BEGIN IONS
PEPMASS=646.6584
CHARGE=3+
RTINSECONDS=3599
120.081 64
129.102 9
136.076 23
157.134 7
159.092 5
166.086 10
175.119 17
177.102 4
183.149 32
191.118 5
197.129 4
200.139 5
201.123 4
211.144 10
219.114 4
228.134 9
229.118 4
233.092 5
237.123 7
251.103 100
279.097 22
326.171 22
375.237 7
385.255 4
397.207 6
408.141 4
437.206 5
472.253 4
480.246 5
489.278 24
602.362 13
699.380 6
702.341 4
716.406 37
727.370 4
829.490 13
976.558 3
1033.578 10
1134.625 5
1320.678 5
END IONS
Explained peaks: 175.119 (y1), 375.237 (y3), 489.278 (y4), 602.362 (y5), 716.406 (y6), 829.490 (y7), 976.558 (y8), 1033.578 (y9), 1134.625 (y10), 279.097 (b2), 408.141 (b3), 472.253 (y4-NH3), 699.380 (y6-NH3), 251.103 (a2), 183.149 (internal-PI-CO), 200.139 (internal-IN-CO), 201.123 (internal-SL), 211.144 (internal-PI), 228.134 (internal-IN), 229.118 (internal-ID), 326.171 (internal-PID), 397.207 (internal-PIDA), 120.081 (F immonium), 136.076 (Y immonium)
Candidates:
1) DYEPIDATGFININSLR (99%)
PTMs: none | Bonds covered: 11 of 16 | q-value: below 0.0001 | Source protein: Argininosuccinate synthase (Ass1, P16460) | Species: Mus musculus | Precursor neutral mass: 1936.953 Da

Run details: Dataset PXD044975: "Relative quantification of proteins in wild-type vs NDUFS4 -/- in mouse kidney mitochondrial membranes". Sample origin: Mus musculus. Recorded for this sample: material: kidney mitochondrial membranes; genotype: wild type; health: healthy; time: age 4-5 weeks. The proteins underwent trypsin digestion. Fragmentation was carried out by HCD, with Q Exactive HF as the instrument.